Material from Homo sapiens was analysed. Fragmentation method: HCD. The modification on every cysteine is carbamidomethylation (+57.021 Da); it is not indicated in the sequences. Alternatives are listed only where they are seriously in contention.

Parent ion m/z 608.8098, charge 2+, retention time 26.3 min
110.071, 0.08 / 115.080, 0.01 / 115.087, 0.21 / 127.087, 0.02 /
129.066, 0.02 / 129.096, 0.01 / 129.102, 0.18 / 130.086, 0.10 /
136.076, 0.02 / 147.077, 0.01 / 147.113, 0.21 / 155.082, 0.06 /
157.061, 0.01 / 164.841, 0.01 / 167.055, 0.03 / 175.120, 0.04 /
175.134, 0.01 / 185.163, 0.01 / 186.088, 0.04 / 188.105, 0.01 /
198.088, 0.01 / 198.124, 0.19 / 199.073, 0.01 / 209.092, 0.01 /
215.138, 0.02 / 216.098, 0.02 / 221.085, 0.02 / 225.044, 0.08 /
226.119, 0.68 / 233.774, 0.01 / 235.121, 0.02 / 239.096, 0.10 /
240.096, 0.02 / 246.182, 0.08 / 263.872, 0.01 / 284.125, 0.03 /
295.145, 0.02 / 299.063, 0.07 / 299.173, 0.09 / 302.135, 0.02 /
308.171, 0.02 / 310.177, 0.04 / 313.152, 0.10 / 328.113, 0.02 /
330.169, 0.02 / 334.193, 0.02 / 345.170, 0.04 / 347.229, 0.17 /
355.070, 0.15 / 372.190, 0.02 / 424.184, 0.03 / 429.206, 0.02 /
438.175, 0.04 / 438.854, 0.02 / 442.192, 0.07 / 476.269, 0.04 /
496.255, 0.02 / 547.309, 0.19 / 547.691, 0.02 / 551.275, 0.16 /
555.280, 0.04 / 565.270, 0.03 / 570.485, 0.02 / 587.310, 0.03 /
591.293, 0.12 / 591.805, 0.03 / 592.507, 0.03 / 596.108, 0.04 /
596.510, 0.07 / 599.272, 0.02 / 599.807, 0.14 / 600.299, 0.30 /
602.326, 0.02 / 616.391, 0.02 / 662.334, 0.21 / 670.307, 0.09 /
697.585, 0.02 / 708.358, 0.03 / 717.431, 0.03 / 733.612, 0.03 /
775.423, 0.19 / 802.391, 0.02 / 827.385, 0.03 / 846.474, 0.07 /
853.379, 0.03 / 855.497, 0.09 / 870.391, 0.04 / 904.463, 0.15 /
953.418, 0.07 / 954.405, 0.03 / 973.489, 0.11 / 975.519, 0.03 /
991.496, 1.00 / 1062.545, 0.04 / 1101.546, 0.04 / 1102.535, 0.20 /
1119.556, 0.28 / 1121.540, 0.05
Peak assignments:
y1-H2O	129.102
y1-NH3	130.086
y1	147.113
internal QS-CO	188.105
internal QS-H2O	198.088
a2	198.124
b2-NH3	209.092
internal QS	216.098
b2	226.119
y2	246.182
internal AET-H2O	284.125
b3-H2O	295.145
internal AET	302.135
b3	313.152
internal SEL	330.169
y3	347.229
b4-H2O	424.184
b4	442.192
y4	476.269
y9++	496.255
y5	547.309
y10-H2O++	551.275
b5	555.280
precursor-H2O++	599.807
precursor-NH3++	600.299
y6	662.334
b6	670.307
y7	775.423
b8	870.391
y8	904.463
b9-H2O	953.418
b9-NH3	954.405
y9-H2O	973.489
y9	991.496
y10-H2O	1101.546
y10-NH3	1102.535
y10	1119.556
Likeliest peptide: PQSELDAETVK, probability 99%
PTMs: none
Precursor error: +5.5 ppm
Explained intensity: 69%
Cleavages seen: 10 of 10
Protein match: Developmentally-regulated GTP-binding protein 1 (DRG1, Q9Y295)
Taxon: Homo sapiens
Precursor neutral mass: 1215.605 Da